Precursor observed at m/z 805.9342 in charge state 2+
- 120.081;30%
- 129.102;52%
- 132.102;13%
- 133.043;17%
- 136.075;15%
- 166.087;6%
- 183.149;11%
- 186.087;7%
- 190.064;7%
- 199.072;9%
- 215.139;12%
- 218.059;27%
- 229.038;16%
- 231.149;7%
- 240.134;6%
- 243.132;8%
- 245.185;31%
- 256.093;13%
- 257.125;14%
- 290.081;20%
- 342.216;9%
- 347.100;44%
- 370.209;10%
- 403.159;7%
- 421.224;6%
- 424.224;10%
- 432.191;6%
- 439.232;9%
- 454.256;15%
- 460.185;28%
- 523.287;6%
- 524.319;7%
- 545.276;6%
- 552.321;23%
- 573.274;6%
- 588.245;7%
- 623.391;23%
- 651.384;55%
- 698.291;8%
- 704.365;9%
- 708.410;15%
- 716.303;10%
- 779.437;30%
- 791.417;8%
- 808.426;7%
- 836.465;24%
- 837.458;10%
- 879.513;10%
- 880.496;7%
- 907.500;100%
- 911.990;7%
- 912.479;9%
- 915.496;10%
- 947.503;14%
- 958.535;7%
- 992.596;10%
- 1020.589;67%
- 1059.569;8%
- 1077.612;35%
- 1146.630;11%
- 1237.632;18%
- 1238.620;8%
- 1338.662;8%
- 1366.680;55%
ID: KYFLVGAGAIGC[Carbamidomethyl]ELL (0.99)
Elemental formula: C75H119N17O20S | Monoisotopic mass: 1609.8538 Da | Mass error: +0.0 ppm | Matched intensity: 74% | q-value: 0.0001 | Protein: Ubiquitin-like modifier-activating enzyme 1 (UBA1, P22314) | Residues: 470-484 | Taxon: Homo sapiens | Residues whose order the peaks leave open: K1-F3
Assigned peaks: 120.081 is immonium F, 132.102 is y1, 133.043 is immonium C(cam), 136.075 is immonium Y, 186.087 is internal GAG, 190.064 is internal GC[Carbamidomethyl]-CO, 215.139 is internal EL-CO, 218.059 is internal GC[Carbamidomethyl], 243.132 is internal EL, 245.185 is y2, 257.125 is internal GAGA, 290.081 is internal C[Carbamidomethyl]E, 347.100 is internal GC[Carbamidomethyl]E, 421.224 is b3-H2O, 424.224 is internal YFL, 439.232 is b3, 454.256 is b9++, 460.185 is internal IGC[Carbamidomethyl]E, 523.287 is internal YFLV, 524.319 is a4, 552.321 is b4, 573.274 is y5-H2O, 623.391 is a5, 651.384 is b5, 704.365 is y6, 708.410 is b6, 779.437 is b7, 836.465 is b8, 879.513 is a9, 907.500 is b9, 992.596 is a10, 1020.589 is b10, 1059.569 is y11, 1077.612 is b11, 1237.632 is b12, 1366.680 is b13

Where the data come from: The biological material was derived from Homo sapiens. Sample details: material: frontal cortex; clinical group: Alzheimer's disease. Digestion was done with Lys-N. Instrument: Orbitrap Eclipse, HCD.